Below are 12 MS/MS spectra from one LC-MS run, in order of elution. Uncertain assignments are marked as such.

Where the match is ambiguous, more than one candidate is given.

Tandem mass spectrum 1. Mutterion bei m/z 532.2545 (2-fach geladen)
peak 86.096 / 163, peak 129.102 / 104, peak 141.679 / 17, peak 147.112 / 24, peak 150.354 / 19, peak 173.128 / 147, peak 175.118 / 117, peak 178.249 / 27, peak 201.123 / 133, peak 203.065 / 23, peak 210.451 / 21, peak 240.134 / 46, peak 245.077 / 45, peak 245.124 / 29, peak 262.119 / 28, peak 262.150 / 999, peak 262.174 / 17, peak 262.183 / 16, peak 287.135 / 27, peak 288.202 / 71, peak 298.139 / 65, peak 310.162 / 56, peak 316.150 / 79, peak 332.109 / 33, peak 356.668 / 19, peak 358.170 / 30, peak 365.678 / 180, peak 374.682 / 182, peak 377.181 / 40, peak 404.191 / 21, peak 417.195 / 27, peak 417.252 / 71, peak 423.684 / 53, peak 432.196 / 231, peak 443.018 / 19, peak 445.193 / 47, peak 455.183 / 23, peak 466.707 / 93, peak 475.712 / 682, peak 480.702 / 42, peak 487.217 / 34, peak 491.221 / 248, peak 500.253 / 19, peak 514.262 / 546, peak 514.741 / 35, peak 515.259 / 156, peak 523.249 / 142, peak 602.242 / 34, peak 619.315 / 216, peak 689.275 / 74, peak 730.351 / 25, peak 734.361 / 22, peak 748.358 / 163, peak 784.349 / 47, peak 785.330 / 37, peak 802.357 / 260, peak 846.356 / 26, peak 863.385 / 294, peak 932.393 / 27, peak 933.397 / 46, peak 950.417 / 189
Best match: LSDEKNDSR
Estimated confidence: near certain, 99%
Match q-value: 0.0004
Matched peaks:
175.118	y1
262.150	y2
377.181	y3
491.221	y4
619.315	y5
310.162	y5++
748.358	y6
374.682	y6++
863.385	y7
432.196	y7++
950.417	y8
475.712	y8++
201.123	b2
316.150	b3
445.193	b4
802.357	b7
245.124	y2-NH3
730.351	y6-H2O
365.678	y6-H2O++
846.356	y7-NH3
423.684	y7-NH3++
933.397	y8-NH3
466.707	y8-H2O++
298.139	b3-H2O
784.349	b7-H2O
785.330	b7-NH3
173.128	a2
417.195	a4
523.249	precursor-H2O++
203.065	internal SD
245.077	internal DE
332.109	internal SDE
358.170	internal KND
487.217	internal DEKN
86.096	imm(L/I)

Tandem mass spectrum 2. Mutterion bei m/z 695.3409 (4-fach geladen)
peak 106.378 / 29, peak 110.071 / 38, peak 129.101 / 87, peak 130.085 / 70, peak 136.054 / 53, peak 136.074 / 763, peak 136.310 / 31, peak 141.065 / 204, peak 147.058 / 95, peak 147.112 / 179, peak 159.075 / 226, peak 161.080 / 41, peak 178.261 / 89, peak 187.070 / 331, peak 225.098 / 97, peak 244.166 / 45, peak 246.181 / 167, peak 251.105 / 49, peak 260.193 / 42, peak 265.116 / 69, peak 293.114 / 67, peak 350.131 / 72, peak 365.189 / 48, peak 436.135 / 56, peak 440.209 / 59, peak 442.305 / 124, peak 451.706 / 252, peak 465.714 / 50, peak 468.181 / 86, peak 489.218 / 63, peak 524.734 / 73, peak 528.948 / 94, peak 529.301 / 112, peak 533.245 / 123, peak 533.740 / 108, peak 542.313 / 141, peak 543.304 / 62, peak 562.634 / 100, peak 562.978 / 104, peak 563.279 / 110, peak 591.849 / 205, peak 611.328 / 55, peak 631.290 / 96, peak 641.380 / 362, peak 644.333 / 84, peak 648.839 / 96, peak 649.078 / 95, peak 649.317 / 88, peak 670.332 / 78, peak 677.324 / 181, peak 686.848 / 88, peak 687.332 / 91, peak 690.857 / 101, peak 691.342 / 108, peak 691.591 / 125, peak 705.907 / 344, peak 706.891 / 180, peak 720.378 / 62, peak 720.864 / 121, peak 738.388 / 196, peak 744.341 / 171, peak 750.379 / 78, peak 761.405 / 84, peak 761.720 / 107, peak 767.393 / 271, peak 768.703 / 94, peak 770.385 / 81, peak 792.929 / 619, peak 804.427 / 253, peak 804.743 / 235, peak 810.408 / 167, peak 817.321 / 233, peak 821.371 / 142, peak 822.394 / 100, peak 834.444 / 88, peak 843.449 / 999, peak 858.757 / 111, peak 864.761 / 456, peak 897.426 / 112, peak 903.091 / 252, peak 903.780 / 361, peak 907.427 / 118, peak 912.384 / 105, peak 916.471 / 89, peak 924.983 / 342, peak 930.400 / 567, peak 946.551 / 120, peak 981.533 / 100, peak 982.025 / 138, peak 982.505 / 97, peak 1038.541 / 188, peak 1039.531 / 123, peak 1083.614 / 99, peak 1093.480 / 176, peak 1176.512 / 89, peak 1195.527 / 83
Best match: ADYESHNLYTC[+71.0371]EVVHK[+14.0157]TSSSPVVK
Estimated confidence: long shot, 35%
Matched peaks:
147.112	y1
246.181	y2
442.305	y4
946.551	y9
1083.614	y10
542.313	y10++
591.849	y11++
641.380	y12++
705.907	y13++
792.929	y14++
528.948	y14+++
843.449	y15++
562.634	y15+++
924.983	y16++
981.533	y17++
1038.541	y18++
738.388	y19+++
767.393	y20+++
810.408	y21+++
864.761	y22+++
903.091	y23+++
187.070	b2
350.131	b3
817.321	b7
930.400	b8
129.101	y1-H2O
130.085	y1-NH3
834.444	y15-H2O++
916.471	y16-NH3++
912.384	b8-H2O
1176.512	b10-H2O
159.075	a2
225.098	internal SH
244.166	internal K[+14.0157]T
265.116	internal YT
293.114	internal YE
468.181	internal ESHN
110.071	imm(H)
136.074	imm(Y)

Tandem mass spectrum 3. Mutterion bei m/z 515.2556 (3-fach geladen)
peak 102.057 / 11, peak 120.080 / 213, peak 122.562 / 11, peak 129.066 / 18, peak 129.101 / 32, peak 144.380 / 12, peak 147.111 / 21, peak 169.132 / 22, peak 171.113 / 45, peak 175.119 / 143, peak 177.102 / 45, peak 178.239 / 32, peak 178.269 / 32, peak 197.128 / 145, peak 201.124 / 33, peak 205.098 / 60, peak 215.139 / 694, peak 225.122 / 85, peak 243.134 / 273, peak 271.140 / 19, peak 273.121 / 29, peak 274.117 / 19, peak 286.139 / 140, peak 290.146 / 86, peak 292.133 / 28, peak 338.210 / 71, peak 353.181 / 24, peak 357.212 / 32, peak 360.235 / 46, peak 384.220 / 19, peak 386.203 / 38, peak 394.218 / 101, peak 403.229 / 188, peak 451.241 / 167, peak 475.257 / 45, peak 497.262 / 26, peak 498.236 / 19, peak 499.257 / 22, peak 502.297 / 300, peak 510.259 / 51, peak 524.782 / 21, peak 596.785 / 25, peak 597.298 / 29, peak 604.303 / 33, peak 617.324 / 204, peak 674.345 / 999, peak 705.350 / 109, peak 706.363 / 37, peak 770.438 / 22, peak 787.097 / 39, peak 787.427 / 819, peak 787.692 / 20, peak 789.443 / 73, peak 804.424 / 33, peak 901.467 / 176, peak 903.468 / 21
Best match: no confident match

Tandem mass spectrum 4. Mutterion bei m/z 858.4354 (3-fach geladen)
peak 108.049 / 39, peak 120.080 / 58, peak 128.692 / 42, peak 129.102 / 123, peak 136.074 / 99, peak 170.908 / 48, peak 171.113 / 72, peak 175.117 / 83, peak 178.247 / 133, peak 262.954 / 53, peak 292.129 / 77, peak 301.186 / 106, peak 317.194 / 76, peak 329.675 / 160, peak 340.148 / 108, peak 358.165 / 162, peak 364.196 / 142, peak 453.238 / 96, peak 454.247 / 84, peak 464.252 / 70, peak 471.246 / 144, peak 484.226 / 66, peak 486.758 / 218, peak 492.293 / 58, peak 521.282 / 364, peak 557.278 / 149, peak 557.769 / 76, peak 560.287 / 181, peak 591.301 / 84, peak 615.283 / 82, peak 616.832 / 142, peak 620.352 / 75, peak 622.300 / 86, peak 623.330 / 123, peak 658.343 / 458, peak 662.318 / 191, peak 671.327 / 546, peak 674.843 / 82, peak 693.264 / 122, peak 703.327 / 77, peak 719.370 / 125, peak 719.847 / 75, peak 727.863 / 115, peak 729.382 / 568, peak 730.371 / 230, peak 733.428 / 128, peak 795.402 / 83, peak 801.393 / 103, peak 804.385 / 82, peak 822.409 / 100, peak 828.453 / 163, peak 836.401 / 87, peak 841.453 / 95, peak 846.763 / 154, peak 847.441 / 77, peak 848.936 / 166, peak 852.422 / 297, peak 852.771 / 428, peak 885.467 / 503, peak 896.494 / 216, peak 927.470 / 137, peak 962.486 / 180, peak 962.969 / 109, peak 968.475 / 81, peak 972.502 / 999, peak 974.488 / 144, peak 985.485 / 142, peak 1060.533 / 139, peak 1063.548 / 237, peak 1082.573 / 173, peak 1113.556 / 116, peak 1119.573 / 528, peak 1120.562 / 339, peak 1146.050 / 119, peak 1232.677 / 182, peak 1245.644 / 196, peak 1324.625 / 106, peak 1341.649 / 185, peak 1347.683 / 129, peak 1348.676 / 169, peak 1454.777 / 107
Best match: [+42.0106]-LKDNHATYQLDLFSGVAHGFAAR
Estimated confidence: likely, 70%
Matched peaks:
175.117	y1
317.194	y3
521.282	y5
658.343	y6
329.675	y6++
729.382	y7
828.453	y8
885.467	y9
972.502	y10
486.758	y10++
1119.573	y11
560.287	y11++
1232.677	y12
616.832	y12++
1347.683	y13
962.486	y18++
822.409	b7
985.485	b8
557.278	b9++
1341.649	b11
671.327	b11++
727.863	b12++
801.393	b13++
804.385	b7-H2O
484.226	b8-H2O++
1324.625	b11-NH3
662.318	b11-H2O++
836.401	b14-NH3++
1120.562	b20-NH3++
852.422	precursor-H2O+++
852.771	precursor-NH3+++
171.113	internal VA
292.129	internal YQ
120.080	imm(F)
136.074	imm(Y)
1348.676	y13 13C

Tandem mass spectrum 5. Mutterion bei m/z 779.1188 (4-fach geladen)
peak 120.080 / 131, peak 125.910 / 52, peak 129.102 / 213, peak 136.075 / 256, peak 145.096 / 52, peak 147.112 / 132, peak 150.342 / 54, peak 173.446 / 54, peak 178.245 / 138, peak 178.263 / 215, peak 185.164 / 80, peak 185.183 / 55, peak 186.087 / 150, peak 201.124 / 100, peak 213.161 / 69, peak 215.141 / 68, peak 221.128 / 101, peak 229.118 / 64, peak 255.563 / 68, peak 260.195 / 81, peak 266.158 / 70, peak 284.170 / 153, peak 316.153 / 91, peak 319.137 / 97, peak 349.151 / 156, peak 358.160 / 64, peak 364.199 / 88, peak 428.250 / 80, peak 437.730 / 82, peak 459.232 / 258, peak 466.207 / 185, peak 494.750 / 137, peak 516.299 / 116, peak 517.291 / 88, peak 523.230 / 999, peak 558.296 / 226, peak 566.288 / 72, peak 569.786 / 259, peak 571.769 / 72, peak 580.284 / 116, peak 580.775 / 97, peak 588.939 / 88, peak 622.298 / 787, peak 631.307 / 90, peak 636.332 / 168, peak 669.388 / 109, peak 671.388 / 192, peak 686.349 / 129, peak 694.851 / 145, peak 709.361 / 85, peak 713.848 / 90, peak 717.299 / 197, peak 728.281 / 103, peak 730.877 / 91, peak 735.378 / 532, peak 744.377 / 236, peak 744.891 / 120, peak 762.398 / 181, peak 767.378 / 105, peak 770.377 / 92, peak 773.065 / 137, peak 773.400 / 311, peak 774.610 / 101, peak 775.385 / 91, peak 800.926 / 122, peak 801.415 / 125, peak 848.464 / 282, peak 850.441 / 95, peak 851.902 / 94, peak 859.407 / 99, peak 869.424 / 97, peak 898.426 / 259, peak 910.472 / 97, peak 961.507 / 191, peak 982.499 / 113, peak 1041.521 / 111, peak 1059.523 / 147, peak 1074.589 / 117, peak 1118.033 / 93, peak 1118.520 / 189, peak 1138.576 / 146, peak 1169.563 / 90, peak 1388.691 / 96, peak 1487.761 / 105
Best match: QGYLGNFVNNEIHYYYPPVKPQGC[+47.9847]HK
Estimated confidence: long shot, 35%
Matched peaks:
147.112	y1
284.170	y2
717.299	y6
1041.521	y9
1138.576	y10
569.786	y10++
588.939	y14+++
1118.033	y18++
186.087	b2
349.151	b3
129.102	y1-H2O
774.610	precursor-H2O++++
120.080	imm(F)
136.075	imm(Y)

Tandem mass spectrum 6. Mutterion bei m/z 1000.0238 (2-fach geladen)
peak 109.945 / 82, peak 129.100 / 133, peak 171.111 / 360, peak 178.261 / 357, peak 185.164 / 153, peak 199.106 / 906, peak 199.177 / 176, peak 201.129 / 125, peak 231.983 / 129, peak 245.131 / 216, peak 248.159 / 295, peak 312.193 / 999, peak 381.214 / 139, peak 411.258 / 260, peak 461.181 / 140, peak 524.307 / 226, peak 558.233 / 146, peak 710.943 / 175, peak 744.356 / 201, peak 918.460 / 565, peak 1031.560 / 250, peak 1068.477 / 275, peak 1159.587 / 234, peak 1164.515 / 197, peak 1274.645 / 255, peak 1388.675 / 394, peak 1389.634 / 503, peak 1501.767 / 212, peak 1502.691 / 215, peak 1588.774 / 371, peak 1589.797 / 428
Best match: [+42.0106]-GVLVSLNDQISSGYYITK
Estimated confidence: likely, 80%
Matched peaks:
248.159	y2
524.307	y4
918.460	y8
1031.560	y9
1159.587	y10
1274.645	y11
1388.675	y12
1501.767	y13
1588.774	y14
199.106	b2
312.193	b3
411.258	b4
171.111	a2

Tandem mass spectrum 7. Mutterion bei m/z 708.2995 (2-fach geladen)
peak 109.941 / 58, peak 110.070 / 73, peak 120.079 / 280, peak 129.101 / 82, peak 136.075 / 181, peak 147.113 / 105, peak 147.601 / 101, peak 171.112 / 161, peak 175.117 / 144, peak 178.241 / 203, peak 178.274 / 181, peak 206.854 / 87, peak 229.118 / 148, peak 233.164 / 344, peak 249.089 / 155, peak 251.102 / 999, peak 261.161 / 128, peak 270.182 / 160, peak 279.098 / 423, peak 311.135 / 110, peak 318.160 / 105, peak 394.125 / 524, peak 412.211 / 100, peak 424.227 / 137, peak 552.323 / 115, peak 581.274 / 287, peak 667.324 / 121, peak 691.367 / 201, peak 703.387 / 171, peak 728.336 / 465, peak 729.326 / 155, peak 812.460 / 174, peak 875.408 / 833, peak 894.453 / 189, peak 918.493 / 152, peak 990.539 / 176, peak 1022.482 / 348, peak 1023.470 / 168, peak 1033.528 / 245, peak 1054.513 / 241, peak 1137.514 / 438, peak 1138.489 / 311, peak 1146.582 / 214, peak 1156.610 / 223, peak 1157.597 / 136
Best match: DYDFFFNEYR
Estimated confidence: near certain, 99%
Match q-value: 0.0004
Matched peaks:
175.117	y1
581.274	y4
728.336	y5
875.408	y6
1022.482	y7
1137.514	y8
279.098	b2
394.125	b3
251.102	a2
120.079	imm(F)
136.075	imm(Y)

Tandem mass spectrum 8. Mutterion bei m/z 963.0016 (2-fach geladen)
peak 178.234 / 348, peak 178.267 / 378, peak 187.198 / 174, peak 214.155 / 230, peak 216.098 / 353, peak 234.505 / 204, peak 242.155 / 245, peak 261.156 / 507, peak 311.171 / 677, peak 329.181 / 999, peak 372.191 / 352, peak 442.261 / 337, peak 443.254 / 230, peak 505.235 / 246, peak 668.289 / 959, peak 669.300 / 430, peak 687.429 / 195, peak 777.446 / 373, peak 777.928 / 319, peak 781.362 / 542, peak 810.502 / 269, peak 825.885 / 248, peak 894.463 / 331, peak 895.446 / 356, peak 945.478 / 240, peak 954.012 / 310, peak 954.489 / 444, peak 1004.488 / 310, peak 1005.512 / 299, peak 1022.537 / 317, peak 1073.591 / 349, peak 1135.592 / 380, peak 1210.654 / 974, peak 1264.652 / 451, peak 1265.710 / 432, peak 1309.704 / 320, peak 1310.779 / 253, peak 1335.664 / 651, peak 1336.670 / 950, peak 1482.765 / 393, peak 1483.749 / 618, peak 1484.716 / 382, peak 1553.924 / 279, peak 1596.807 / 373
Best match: LSQLFAEIQLIYDENK as its M+1 isotope
Estimated confidence: toss-up, 40%
Matched peaks:
261.156	y2
505.235	y4
668.289	y5
781.362	y6
894.463	y7
1135.592	y9
1264.652	y10
1335.664	y11
1482.765	y12
329.181	b3
442.261	b4
372.191	y3-H2O
1004.488	y8-H2O
311.171	b3-H2O
954.012	precursor-NH3++
216.098	internal SQ
1336.670	y11 13C

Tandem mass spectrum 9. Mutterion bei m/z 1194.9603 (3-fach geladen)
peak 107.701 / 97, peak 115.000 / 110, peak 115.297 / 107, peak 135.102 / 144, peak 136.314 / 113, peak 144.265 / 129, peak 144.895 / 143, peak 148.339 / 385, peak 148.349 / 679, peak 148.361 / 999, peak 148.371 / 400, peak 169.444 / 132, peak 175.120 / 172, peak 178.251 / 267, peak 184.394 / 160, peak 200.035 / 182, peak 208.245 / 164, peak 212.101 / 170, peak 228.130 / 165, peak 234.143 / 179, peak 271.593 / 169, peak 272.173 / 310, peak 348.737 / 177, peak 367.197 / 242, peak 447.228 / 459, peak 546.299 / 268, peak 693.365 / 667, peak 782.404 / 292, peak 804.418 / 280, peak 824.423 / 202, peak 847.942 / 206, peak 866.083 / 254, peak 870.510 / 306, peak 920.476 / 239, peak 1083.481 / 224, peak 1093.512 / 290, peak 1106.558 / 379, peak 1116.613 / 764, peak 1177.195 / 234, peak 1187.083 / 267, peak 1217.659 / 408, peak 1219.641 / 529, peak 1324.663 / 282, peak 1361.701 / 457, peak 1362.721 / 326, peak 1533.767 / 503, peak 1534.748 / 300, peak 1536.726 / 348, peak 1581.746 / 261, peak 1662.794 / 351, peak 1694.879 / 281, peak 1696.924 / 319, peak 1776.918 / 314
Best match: NISQAIDGHVAIFTNILLEGN[+0.9840]GSTPVQVFVTGNR
Estimated confidence: very likely, 90%
Matched peaks:
175.120	y1
447.228	y4
546.299	y5
693.365	y6
1116.613	y10
1217.659	y11
1361.701	y13
1533.767	y15
1662.794	y16
228.130	b2
1106.558	b11
1219.641	b12
1694.879	b16
847.942	b16++
782.404	b15-H2O++

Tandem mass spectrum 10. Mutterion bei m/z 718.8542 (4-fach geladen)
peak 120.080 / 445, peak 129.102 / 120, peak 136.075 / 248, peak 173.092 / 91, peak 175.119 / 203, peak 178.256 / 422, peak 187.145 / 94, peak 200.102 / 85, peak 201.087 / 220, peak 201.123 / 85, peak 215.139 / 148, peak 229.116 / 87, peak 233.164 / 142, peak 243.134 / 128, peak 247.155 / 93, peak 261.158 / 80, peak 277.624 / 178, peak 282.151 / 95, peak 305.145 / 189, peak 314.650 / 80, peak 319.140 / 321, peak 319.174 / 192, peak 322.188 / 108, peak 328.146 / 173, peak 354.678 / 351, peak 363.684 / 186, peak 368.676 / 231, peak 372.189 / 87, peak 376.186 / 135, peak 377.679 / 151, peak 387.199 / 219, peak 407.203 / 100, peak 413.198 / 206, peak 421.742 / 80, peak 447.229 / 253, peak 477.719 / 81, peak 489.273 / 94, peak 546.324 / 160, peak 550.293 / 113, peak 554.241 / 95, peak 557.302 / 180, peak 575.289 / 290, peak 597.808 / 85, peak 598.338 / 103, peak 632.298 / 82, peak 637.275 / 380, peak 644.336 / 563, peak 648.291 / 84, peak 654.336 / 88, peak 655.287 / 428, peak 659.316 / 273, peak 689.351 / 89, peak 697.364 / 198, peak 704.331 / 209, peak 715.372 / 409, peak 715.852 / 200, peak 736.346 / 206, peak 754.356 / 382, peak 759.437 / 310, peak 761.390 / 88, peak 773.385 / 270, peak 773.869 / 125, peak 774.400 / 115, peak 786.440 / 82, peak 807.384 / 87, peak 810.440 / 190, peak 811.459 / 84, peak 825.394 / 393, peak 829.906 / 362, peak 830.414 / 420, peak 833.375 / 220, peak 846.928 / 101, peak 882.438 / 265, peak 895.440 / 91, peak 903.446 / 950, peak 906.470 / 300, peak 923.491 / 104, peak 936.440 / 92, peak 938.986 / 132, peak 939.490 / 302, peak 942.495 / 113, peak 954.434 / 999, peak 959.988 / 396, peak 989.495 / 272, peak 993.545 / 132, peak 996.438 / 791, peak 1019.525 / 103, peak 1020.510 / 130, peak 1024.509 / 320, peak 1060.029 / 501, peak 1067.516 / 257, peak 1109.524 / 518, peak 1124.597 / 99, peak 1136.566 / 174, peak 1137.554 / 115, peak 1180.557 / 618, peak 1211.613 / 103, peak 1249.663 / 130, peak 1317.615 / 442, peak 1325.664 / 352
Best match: [+42.0106]-HLNM[+15.9949]TVAELFLDIHAIYEEQQGSR
Estimated confidence: long shot, 35%
Matched peaks:
175.119	y1
319.174	y3
447.229	y4
575.289	y5
704.331	y6
833.375	y7
996.438	y8
1109.524	y9
1180.557	y10
1317.615	y11
659.316	y11++
715.852	y12++
829.906	y14++
903.446	y15++
959.988	y16++
1024.509	y17++
1060.029	y18++
407.203	b3
554.241	b4
277.624	b4++
655.287	b5
328.146	b5++
754.356	b6
377.679	b6++
825.394	b7
413.198	b7++
954.434	b8
477.719	b8++
1067.516	b9
846.928	b14++
882.438	b15++
938.986	b16++
1020.510	b17++
637.275	b5-H2O
319.140	b5-H2O++
736.346	b6-H2O
368.676	b6-H2O++
761.390	b7-CH4SO
807.384	b7-H2O
173.092	internal AE-CO
201.087	internal AE
201.123	internal TV
215.139	internal EL-CO
229.116	internal LD
233.164	internal LF-CO
243.134	internal EL
261.158	internal LF
322.188	internal IHA
376.186	internal FLD
489.273	internal LFLD
120.080	imm(F)
136.075	imm(Y)
830.414	y14++ 13C

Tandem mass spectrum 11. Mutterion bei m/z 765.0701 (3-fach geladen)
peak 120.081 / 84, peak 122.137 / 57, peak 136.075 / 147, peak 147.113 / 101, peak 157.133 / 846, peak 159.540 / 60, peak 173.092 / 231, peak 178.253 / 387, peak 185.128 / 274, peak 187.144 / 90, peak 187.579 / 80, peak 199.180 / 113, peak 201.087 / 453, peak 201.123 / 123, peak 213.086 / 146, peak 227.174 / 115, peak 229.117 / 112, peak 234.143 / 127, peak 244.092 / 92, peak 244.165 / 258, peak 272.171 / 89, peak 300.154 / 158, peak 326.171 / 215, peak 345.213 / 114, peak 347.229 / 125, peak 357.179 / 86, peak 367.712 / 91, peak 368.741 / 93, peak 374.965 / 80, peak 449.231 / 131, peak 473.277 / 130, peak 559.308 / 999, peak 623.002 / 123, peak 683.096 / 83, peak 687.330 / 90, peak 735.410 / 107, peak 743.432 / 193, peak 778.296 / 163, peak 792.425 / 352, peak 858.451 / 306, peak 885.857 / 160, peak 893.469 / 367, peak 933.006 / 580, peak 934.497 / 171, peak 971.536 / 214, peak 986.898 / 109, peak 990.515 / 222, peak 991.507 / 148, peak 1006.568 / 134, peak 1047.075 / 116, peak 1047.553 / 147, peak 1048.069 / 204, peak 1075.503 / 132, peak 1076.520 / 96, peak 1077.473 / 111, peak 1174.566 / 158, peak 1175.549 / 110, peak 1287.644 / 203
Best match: AELDPLDIDAVLLTGGVSFTPK and a sodium ion in place of a proton (+21.982 Da), position not fixed by the fragments
Estimated confidence: very likely, 90%
Matched peaks:
147.113	y1
244.165	y2
345.213	y3
735.410	y7
792.425	y8
893.469	y9
1006.568	y10
933.006	y18++
990.515	y19++
1047.075	y20++
201.087	b2
1075.503	b10
1174.566	b11
1287.644	b12
173.092	a2
300.154	internal IDA
326.171	internal LDP
120.081	imm(F)

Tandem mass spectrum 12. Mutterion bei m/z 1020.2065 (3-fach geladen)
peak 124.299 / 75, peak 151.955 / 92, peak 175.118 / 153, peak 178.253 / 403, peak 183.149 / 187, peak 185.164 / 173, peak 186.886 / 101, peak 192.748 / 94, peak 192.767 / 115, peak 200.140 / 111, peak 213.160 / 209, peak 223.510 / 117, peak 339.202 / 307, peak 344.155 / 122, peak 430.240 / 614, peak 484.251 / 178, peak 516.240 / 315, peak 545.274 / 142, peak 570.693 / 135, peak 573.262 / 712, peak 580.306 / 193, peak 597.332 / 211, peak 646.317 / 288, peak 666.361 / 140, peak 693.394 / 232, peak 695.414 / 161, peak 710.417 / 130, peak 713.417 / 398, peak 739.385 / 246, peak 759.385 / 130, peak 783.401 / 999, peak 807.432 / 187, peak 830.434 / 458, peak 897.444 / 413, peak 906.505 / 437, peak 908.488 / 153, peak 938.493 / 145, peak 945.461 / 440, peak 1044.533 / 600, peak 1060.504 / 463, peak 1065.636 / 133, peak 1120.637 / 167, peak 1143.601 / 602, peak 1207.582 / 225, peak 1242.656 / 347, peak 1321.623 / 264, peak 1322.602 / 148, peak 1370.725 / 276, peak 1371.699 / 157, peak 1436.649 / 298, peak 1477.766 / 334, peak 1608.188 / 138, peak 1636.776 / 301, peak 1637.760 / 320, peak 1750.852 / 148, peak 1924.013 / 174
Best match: IVSSINVPWTVLISLDNFYNPLGPEDR
Estimated confidence: very likely, 90%
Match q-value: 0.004
Matched peaks:
175.118	y1
516.240	y4
573.262	y5
783.401	y7
897.444	y8
1060.504	y9
1207.582	y10
1321.623	y11
1436.649	y12
1636.776	y14
213.160	b2
713.417	b7
1371.699	y24-NH3++
597.332	b6-NH3
695.414	b7-H2O
185.164	a2

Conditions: Yeast (Saccharomyces cerevisiae) strains expressing HA-tagged Tom40 or a Tom40-18 variant were compared with a pdr5-deletion strain carrying the empty p426-ADH vector, four replicates each. The design likely probes proteins associated with the mitochondrial outer membrane translocase Tom40. Experimental condition: organism: Saccharomyces cerevisiae. The peptides result from digestion with trypsin. Precursors were fragmented using HCD.